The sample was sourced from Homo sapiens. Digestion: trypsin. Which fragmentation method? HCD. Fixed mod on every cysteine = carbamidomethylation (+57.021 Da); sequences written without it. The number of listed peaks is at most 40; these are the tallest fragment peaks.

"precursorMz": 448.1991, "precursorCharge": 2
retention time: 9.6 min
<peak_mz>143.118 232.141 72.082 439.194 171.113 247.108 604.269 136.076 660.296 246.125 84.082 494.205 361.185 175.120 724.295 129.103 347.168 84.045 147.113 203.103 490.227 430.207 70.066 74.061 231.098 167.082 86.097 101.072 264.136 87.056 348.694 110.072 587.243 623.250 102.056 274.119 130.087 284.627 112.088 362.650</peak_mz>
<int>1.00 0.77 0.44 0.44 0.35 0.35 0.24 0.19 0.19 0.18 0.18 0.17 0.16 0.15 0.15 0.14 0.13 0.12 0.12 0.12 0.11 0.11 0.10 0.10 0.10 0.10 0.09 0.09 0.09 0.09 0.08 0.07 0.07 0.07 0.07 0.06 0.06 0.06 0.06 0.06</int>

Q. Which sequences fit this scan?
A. QYNEEGR [99%]

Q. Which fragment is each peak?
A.
y1: 175.12
y2: 232.14
y3: 361.19
y4: 490.23
y5: 604.27
y5-17: 587.24
b2-18: 274.12
a1: 101.07
a2: 264.14
prec-18^2: 439.19
imm E-18: 84.05
imm N: 87.06
imm E: 102.06
imm R-17: 112.09
imm Y: 136.08